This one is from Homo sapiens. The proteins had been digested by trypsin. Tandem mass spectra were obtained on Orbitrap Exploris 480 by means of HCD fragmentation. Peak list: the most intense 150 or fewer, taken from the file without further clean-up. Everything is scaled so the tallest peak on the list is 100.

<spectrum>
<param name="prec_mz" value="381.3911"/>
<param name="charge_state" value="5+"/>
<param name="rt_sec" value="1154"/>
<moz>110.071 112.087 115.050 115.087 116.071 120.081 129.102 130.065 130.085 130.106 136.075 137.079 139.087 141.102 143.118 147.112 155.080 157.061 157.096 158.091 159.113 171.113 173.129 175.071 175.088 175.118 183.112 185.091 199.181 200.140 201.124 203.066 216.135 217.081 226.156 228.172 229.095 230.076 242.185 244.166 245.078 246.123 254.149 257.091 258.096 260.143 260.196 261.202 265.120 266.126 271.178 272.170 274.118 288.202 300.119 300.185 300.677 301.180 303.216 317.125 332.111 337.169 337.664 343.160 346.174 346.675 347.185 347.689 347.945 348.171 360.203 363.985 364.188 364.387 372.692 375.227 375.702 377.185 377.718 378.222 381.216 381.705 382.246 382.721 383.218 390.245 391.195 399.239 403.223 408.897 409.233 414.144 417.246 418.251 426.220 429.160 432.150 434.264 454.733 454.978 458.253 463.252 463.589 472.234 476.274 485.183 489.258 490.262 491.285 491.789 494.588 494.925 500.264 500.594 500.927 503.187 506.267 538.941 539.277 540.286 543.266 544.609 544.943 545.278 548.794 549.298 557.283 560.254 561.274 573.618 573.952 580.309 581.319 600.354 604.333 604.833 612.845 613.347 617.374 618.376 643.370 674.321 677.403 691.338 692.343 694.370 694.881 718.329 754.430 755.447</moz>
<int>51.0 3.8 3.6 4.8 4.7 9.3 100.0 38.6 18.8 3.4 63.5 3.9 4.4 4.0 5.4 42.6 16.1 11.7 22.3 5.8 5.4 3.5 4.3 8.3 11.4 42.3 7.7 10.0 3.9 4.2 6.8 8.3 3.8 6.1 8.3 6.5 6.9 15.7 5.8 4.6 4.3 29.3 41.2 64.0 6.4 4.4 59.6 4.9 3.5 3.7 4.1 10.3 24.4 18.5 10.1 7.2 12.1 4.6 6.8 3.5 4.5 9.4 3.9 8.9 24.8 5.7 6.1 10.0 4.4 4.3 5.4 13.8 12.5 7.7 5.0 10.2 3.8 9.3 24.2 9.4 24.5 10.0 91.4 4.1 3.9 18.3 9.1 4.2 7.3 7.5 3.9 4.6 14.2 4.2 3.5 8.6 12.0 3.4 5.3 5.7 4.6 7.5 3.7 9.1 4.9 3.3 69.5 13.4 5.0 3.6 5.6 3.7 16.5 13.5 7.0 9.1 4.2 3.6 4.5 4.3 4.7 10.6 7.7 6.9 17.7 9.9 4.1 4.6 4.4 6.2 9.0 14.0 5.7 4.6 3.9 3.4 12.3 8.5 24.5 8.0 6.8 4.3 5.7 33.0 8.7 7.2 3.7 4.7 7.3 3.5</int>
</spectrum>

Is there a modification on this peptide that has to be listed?
Modifications to report: none.

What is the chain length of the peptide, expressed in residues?
A total of 16 residues.

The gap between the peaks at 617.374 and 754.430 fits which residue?
Measured gap 137.056 versus residue mass 137.059: a match to histidine (H).

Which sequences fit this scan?
- SPSDEYKDNLHQVSKR	0.99

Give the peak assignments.
175.118 [y_1+ +R], 303.216 [y_2+ +K], 390.245 [y_3+ +S], 617.374 [y_5+ +QV], 754.430 [y_6+ +H], 377.718 [y_6++], 434.264 [y_7++ +L], 491.285 [y_8++ +N], 548.794 [y_9++ +D], 612.845 [y_10++ +K], 408.897 [y_10+++], 694.370 [y_11++ +Y], 463.252 [y_11+++], 506.267 [y_12+++ +E], 544.609 [y_13+++ +D], 573.618 [y_14+++ +S], 363.985 [y_15^5 +P], 185.091 [b_2+ +SP], 158.091 [y_1-NH3+], 300.185 [y_5-H2O++], 300.677 [y_5-NH3++], 604.333 [y_10-NH3++], 157.096 [a_2+], 300.119 [int(PSD)], 332.111 [int(SDE)], 343.160 [int(DNL)], 429.160 [int(PSDE)], 110.071 [Imm-H], 112.087 [Imm-R-NH3], 136.075 [Imm-Y], 137.079 [Imm-Y isotope], 301.180 [y_5-NH3++ isotope], 364.188 [y_15^5 isotope], 364.387 [y_15^5 2nd isotope], 378.222 [y_6++ isotope], 409.233 [y_10+++ isotope], 463.589 [y_11+++ isotope], 491.789 [y_8++ isotope], 544.943 [y_13+++ isotope], 545.278 [y_13+++ 2nd isotope], 549.298 [y_9++ isotope], 573.952 [y_14+++ isotope], 604.833 [y_10-NH3++ isotope], 613.347 [y_10++ isotope], 618.376 [y_5+ isotope]